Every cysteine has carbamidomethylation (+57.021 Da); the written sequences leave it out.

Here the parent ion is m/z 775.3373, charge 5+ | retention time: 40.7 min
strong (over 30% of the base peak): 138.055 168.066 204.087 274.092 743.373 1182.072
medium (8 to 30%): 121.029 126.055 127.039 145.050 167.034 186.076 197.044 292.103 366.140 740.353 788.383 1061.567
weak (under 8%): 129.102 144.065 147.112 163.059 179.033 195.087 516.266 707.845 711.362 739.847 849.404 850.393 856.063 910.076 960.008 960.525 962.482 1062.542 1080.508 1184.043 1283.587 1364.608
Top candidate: no reliable match

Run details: The sample originates from Homo sapiens. Sample conditions: strain: VCaP; material: prostate cancer cell line. Digestion protease: trypsin. Spectra were acquired by HCD fragmentation; the instrument was Q Exactive Plus.